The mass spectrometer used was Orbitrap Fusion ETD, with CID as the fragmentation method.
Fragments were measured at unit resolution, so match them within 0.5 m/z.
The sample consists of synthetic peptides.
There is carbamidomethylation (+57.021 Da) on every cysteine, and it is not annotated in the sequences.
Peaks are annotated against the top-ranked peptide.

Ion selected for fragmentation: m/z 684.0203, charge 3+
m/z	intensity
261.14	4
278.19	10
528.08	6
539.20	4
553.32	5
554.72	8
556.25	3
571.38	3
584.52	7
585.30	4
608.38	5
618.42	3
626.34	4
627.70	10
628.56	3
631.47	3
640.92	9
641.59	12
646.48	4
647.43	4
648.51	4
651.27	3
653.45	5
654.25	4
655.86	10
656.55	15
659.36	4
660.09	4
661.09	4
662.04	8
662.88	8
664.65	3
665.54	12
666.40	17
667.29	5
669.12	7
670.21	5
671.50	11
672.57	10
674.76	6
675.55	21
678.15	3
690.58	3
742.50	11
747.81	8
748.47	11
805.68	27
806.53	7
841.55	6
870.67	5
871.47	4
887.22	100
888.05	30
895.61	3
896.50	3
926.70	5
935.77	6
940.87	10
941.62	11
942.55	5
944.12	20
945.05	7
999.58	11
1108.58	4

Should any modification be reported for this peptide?
No.

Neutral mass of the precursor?
2049.039 Da, calculated as (m/z − 1.00728) × 3.

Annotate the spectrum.
y8 (941.62) | y9(2+) +L (528.08) | y10(2+) +L (584.52) | y11(2+) +L (640.92) | y12(2+) +V (690.58) | y14(2+) +DD (805.68) | y15(2+) +Y (887.22) | y16(2+) +N (944.12) | b2 +YN (278.19) | b4 +YD (556.25) | b5 +D (671.50) | b2-NH3 (261.14) | y8 iso1 (942.55)

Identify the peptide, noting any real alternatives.
- YNYDDVLLLSQFIRPHG [high, 99%]

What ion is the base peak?
m/z 887.22 corresponds to y15(2+), i.e. the last 15 residues (YDDVLLLSQFIRPHG), charge 2+.

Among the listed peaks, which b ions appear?
b2, b4 and b5.

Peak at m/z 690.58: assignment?
You are looking at y12(2+) at m/z 690.58, which corresponds to the last 12 residues (VLLLSQFIRPHG), charge 2+.

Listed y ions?
y8, y9, y10, y11, y12, y14, y15 and y16.